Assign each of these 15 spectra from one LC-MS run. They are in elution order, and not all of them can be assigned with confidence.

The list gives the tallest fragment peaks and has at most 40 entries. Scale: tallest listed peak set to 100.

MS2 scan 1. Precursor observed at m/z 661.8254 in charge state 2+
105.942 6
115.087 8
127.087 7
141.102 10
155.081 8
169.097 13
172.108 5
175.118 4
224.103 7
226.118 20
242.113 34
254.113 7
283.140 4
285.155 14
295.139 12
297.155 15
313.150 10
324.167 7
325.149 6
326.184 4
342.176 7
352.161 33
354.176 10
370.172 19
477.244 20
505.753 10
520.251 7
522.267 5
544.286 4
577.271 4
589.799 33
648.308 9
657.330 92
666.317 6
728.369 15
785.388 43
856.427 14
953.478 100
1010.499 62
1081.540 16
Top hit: unknown

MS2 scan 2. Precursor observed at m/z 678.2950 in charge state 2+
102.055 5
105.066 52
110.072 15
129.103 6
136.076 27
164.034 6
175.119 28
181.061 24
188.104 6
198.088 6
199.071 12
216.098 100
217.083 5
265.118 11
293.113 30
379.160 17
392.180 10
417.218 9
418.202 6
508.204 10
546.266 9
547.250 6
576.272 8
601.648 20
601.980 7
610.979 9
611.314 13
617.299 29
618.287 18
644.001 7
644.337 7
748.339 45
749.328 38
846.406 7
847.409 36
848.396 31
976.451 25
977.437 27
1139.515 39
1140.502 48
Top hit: SQYEVMAEQN(+0.98)R, probability 85%; else SQYEVMAEQ(+0.98)NR, probability 10%
The site of the modification is ambiguous.
Fragment annotation (first sequence): [(175.119, "y1 +R"), (418.202, "y3 +QN(+0.98)"), (547.250, "y4 +E"), (618.287, "y5 +A"), (749.328, "y6 +M"), (848.396, "y7 +V"), (977.437, "y8 +E"), (1140.502, "y9 +Y"), (216.098, "b2 +SQ"), (379.160, "b3 +Y"), (508.204, "b4 +E"), (198.088, "b2-H2O"), (199.071, "b2-NH3"), (188.104, "a2"), (265.118, "int YE-CO"), (293.113, "int YE"), (392.180, "int YEV"), (102.055, "E immonium"), (136.076, "Y immonium")]

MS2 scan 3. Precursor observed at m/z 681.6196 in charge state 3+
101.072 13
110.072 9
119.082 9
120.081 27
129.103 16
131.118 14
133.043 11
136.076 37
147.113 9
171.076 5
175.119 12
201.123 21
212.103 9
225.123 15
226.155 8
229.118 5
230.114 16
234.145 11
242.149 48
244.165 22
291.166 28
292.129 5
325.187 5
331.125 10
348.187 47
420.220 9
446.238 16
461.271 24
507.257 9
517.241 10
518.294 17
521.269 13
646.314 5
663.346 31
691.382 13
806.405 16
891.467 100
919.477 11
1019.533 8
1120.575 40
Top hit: AC(+57.02)HDQETC(+57.02)SFDGVYQPK via the M+1 peak, probability 90%
Fragment annotation: [(147.113, "y1 +K"), (244.165, "y2 +P"), (691.382, "y6"), (806.405, "y7 +D"), (129.103, "y1-H2O"), (226.155, "y2-H2O"), (101.072, "Q immonium"), (110.072, "H immonium"), (120.081, "F immonium"), (133.043, "C(cam) immonium"), (136.076, "Y immonium")]

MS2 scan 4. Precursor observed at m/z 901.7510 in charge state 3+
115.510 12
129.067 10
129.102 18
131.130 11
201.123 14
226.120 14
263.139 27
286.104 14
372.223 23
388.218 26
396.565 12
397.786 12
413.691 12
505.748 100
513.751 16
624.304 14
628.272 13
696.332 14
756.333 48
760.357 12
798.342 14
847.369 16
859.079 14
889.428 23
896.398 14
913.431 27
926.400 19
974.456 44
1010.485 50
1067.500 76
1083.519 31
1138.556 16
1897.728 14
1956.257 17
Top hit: GAP(+15.99)GDRGEP(+15.99)GPP(+15.99)GPAGFAGPPGADGQP(+15.99)GAK, probability 15%; else GAP(+15.99)GDRGEP(+15.99)GPP(+15.99)GPAGFAGPP(+15.99)GADGQPGAK, probability 15%
The site of the modification is ambiguous.
Fragment annotation (first sequence): [(388.218, "y4"), (913.431, "y10"), (1010.485, "y11 +P"), (505.748, "y11(2+)"), (1067.500, "y12 +G"), (1138.556, "y13 +A"), (889.428, "y20(2+)"), (974.456, "y22(2+) +P(+15.99)G"), (129.067, "b2 +GA"), (756.333, "b8"), (926.400, "b10 +P(+15.99)G"), (847.369, "b19(2+)"), (129.102, "y1-H2O"), (201.123, "y2-NH3"), (896.398, "y10-NH3"), (226.120, "int GPA"), (286.104, "int P(+15.99)GD"), (628.272, "int P(+15.99)GDRGE")]

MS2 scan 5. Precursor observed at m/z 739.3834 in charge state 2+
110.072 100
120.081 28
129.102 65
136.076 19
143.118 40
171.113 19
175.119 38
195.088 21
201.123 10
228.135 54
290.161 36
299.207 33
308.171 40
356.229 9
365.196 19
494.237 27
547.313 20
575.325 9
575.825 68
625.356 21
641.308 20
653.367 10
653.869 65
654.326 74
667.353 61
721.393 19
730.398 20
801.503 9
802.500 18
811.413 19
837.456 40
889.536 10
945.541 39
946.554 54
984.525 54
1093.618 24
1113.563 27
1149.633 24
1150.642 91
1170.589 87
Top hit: GLHGEFGLP(+15.99)GPAGPR, probability 65%
Fragment annotation: [(175.119, "y1 +R"), (667.353, "y7"), (837.456, "y9 +GL"), (984.525, "y10 +F"), (1113.563, "y11 +E"), (1170.589, "y12 +G"), (654.326, "y13(2+) +H"), (171.113, "b2 +GL"), (308.171, "b3 +H"), (365.196, "b4 +G"), (494.237, "b5 +E"), (641.308, "b6 +F"), (811.413, "b8 +GL"), (290.161, "b3-H2O"), (143.118, "a2"), (195.088, "int HG"), (110.072, "H immonium"), (120.081, "F immonium")]

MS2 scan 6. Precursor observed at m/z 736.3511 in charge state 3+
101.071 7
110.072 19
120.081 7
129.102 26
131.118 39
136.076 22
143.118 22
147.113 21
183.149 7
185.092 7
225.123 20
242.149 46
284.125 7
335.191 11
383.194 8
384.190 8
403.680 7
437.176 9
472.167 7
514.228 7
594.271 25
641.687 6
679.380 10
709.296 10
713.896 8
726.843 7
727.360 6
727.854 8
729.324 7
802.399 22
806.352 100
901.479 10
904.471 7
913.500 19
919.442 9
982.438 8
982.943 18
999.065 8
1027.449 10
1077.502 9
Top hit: IQPDSHSLSYGTLPDGSDSTK via the M+2 peak, probability 90%
Fragment annotation: [(147.113, "y1 +K"), (335.191, "y3 +ST"), (594.271, "y6 +GSD"), (709.296, "y7 +D"), (806.352, "y8 +P"), (403.680, "y8(2+)"), (919.442, "y9 +L"), (1077.502, "y11 +GT"), (982.438, "y19(2+)"), (242.149, "b2 +IQ"), (129.102, "y1-H2O"), (225.123, "b2-NH3"), (383.194, "int LPDG"), (437.176, "int PDSH"), (472.167, "int PDGSD"), (101.071, "Q immonium"), (110.072, "H immonium"), (136.076, "Y immonium"), (982.943, "y19(2+) isotope")]

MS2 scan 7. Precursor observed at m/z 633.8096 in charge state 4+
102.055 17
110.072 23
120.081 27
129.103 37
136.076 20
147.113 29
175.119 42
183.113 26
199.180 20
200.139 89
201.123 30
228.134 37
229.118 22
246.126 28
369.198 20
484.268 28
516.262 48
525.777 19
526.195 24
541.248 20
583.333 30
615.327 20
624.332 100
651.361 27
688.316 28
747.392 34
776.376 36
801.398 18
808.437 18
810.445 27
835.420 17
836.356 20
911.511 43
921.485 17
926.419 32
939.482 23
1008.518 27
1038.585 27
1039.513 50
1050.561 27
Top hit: IRDMPYM(+15.99)DPSGNNLGTAVVTAHR via the M+1 peak, probability 75%; else IRDMPYMDP(+15.99)SGNNLGTAVVTAHR via the M+1 peak, probability 10%
The site of the modification is ambiguous.
Fragment annotation (first sequence): [(175.119, "y1 +R"), (484.268, "y4 +TAH"), (583.333, "y5 +V"), (228.134, "y6(3+) +V"), (911.511, "y9 +GTA"), (747.392, "y15(2+)"), (516.262, "b4"), (776.376, "b6 +PY"), (110.072, "H immonium"), (136.076, "Y immonium")]

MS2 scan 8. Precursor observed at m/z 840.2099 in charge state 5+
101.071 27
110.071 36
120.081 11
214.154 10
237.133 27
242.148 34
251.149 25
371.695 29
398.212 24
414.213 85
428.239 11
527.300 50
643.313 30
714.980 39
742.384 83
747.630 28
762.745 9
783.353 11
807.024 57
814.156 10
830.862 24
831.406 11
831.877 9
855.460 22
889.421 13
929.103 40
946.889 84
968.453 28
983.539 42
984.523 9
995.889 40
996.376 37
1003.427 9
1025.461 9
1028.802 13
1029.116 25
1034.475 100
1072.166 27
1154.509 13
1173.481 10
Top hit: HYQTLVIQLPGYPQHQTVTTTEITHHGTC(+57.02)QDVN(+0.98)HNK, probability 45%
Fragment annotation: [(398.212, "y3 +HNK"), (1173.481, "y10"), (1034.475, "y27(3+)"), (1072.166, "y28(3+) +L"), (643.313, "b5"), (742.384, "b6 +V"), (371.695, "b6(2+)"), (855.460, "b7 +I"), (428.239, "b7(2+)"), (983.539, "b8 +Q"), (101.071, "Q immonium"), (110.071, "H immonium")]

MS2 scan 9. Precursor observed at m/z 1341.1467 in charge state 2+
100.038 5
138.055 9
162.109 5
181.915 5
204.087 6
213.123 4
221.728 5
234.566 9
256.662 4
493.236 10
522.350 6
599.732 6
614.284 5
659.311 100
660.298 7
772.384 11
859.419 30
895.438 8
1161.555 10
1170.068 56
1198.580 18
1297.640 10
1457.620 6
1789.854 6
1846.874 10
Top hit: GDIGPP(+15.99)GPQGPP(+15.99)GPQGPNGLSIP(+15.99)GEQGR, probability 30%
Fragment annotation: [(659.311, "y6"), (772.384, "y7 +I"), (859.419, "y8 +S"), (1297.640, "y13"), (1789.854, "y18"), (895.438, "y18(2+)"), (1846.874, "y19 +G"), (1170.068, "y24(2+)"), (1198.580, "y25(2+) +G"), (1161.555, "y24-NH3(2+)"), (493.236, "int PP(+15.99)GPQ")]

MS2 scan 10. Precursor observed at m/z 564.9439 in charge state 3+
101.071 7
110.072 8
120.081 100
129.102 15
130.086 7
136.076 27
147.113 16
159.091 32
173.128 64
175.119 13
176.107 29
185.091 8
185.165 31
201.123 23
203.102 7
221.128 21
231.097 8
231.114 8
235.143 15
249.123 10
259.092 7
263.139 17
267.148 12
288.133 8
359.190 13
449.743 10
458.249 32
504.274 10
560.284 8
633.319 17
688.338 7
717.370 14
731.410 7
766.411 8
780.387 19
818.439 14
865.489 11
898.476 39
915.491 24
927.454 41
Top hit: FTEETWPQIHFEK via the M+1 peak, probability 75%
Fragment annotation: [(147.113, "y1 +K"), (560.284, "y4 +HFE"), (898.476, "y7 +PQI"), (449.743, "y7(2+)"), (249.123, "b2 +FT"), (129.102, "y1-H2O"), (130.086, "y1-NH3"), (231.114, "b2-H2O"), (221.128, "a2"), (101.071, "Q immonium"), (110.072, "H immonium"), (120.081, "F immonium"), (159.091, "W immonium")]

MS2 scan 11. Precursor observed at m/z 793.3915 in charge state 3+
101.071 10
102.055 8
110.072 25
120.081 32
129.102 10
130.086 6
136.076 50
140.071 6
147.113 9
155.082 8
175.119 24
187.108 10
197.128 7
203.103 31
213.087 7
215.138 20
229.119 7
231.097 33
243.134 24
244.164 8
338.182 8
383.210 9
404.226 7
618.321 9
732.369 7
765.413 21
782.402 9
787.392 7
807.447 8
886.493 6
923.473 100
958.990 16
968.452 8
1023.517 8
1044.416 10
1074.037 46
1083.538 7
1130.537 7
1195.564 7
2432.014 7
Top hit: TETEAPWVVEGSRPPEGWPPR via the M+1 peak, probability 90%
Fragment annotation: [(175.119, "y1 +R"), (618.321, "y11(2+)"), (732.369, "y13(2+) +VE"), (923.473, "y16(2+) +PWV"), (958.990, "y17(2+) +A"), (1023.517, "y18(2+) +E"), (1074.037, "y19(2+) +T"), (231.097, "b2 +TE"), (213.087, "b2-H2O"), (203.103, "a2"), (229.119, "int VE"), (383.210, "int PWV"), (102.055, "E immonium")]

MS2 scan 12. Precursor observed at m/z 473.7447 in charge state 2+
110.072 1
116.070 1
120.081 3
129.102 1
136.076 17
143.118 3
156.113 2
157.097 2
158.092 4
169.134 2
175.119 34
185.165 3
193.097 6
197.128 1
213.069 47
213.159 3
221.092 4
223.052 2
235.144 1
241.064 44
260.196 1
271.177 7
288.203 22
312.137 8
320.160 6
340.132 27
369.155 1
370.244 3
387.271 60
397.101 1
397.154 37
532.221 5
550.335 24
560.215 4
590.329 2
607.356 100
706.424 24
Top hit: C(+39.99)PVGYVLR, probability 75%
Fragment annotation: [(175.119, "y1 +R"), (288.203, "y2 +L"), (387.271, "y3 +V"), (550.335, "y4 +Y"), (607.356, "y5 +G"), (706.424, "y6 +V"), (241.064, "b2 +C(+39.99)P"), (340.132, "b3 +V"), (397.154, "b4 +G"), (560.215, "b5 +Y"), (158.092, "y1-NH3"), (271.177, "y2-NH3"), (370.244, "y3-NH3"), (590.329, "y5-NH3"), (223.052, "b2-H2O"), (213.069, "a2"), (312.137, "a3"), (532.221, "a5"), (129.102, "int VG-CO"), (157.097, "int VG"), (169.134, "int PV-CO"), (185.165, "int VL-CO"), (193.097, "int GY-CO"), (197.128, "int PV"), (213.159, "int VL"), (221.092, "int GY"), (320.160, "int VGY"), (136.076, "Y immonium")]

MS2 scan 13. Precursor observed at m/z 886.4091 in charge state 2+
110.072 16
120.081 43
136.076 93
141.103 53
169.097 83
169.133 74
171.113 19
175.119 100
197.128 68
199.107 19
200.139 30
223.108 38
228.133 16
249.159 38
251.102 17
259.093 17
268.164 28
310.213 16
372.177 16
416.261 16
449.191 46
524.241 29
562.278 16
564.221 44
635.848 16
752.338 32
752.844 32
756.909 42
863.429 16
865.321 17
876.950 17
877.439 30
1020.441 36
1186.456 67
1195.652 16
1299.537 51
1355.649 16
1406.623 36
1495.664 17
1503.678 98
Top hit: IYPVLGTYWDN(+0.98)C(+57.02)NR, probability 90%; else IYPVLGTYWDNC(+57.02)N(+0.98)R, probability 5%
The site of the modification is ambiguous.
Fragment annotation (first sequence): [(175.119, "y1 +R"), (449.191, "y3 +C(+57.02)N"), (564.221, "y4 +N(+0.98)"), (865.321, "y6 +WD"), (1186.456, "y9 +GTY"), (1299.537, "y10 +L"), (1495.664, "y12 +PV"), (249.159, "a2"), (310.213, "int PVL"), (136.076, "Y immonium")]

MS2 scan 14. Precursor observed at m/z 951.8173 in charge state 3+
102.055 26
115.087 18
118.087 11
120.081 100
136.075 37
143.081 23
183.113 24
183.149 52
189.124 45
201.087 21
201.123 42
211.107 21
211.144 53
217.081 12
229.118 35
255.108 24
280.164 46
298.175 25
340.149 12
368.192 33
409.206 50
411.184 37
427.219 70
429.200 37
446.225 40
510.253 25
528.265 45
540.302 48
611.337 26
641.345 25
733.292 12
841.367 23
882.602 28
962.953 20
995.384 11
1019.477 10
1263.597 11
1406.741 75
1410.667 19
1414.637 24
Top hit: EVEAVIPDHC(+57.02)IFASNTSALPISEIAAV, probability 90%
Fragment annotation: [(118.087, "y1 +V"), (189.124, "y2 +A"), (229.118, "b2 +EV"), (429.200, "b4 +EA"), (528.265, "b5 +V"), (641.345, "b6 +I"), (1263.597, "b11"), (1410.667, "b12 +F"), (211.107, "b2-H2O"), (340.149, "b3-H2O"), (411.184, "b4-H2O"), (510.253, "b5-H2O"), (962.953, "b18-NH3(2+)"), (1019.477, "b19-NH3(2+)"), (102.055, "a1"), (201.123, "a2"), (115.087, "int AA-CO"), (143.081, "int AA"), (183.149, "int IP-CO"), (201.087, "int EA"), (211.144, "int IP"), (217.081, "int SE"), (280.164, "int PIS-H2O"), (298.175, "int PIS"), (427.219, "int PISE"), (540.302, "int PISEI"), (611.337, "int PISEIA"), (120.081, "F immonium")]

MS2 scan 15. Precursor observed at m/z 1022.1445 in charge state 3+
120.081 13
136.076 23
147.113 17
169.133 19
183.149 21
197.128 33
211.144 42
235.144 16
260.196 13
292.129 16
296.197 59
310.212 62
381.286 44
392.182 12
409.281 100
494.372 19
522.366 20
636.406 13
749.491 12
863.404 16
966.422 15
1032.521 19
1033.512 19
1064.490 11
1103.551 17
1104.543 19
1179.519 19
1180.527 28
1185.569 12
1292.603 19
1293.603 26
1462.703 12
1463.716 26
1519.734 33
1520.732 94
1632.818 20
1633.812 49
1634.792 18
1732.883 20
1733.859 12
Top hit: GYAFC(+57.02)EYVDINVTDQAIAGLN(+0.98)GMQLGDK via the M+1 peak, probability 45%
Fragment annotation: [(147.113, "y1 +K"), (863.404, "y8"), (1033.512, "y10 +GL"), (1104.543, "y11 +A"), (1632.818, "y16"), (292.129, "b3 +GYA"), (120.081, "F immonium"), (136.076, "Y immonium"), (1633.812, "y16 isotope")]

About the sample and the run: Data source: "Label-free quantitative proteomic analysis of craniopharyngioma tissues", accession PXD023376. The sample was taken from Homo sapiens. Sample details: material: tumor tissue; clinical group: papillary craniopharyngioma. The digesting enzyme was trypsin. Acquired on Q Exactive Plus with HCD.